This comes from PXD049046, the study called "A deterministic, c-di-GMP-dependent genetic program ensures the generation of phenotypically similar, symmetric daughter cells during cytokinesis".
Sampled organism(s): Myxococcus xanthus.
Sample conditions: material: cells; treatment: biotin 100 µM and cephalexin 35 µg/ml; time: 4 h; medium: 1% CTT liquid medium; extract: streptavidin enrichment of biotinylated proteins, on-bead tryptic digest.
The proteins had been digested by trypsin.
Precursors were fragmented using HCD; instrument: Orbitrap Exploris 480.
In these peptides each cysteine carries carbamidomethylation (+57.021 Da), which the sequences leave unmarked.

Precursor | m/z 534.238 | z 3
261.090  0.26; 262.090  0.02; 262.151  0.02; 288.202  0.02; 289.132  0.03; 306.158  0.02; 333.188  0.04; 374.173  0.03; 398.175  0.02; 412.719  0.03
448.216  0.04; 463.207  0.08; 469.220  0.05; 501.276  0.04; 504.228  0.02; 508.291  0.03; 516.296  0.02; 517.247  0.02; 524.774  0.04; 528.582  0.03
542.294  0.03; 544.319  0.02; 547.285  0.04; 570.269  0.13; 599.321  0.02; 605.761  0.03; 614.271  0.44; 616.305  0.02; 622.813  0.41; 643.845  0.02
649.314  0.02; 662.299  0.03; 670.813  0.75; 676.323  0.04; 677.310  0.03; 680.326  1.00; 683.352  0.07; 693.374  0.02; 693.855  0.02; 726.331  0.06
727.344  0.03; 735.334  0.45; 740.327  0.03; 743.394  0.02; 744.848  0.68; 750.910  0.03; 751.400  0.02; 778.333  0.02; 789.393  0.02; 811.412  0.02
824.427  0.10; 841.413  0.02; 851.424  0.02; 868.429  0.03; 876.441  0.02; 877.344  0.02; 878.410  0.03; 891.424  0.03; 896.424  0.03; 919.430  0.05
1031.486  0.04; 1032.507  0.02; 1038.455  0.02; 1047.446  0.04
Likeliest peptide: MELYGLCRDCQR, 90%
Formula: C64H105N21O21S3; Calculated monoisotopic mass: 1599.6956 Da; Backbone bonds with an ion: 5 of 11; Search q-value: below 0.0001; Order not fixed by the main ion series: Y4-G5, L6-D9, C10-R12
Peak assignments: 463.207 [y3], 504.228 [y7(2+)], 614.271 [y9(2+)], 670.813 [y10(2+)], 735.334 [y11(2+)], 261.090 [b2], 374.173 [b3], 877.344 [y6-NH3], 1047.446 [y8-NH3], 605.761 [y9-NH3(2+)], 662.299 [y10-NH3(2+)], 726.331 [y11-H2O(2+)]
Probably co-isolated: LEDGRYGQLTYMR (3+, m/z 534.60): 306.158 [y2], 469.220 [y3], 570.269 [y4], 683.352 [y5], 811.412 [y6], 868.429 [y7], 919.430 [b8], 1032.507 [b9]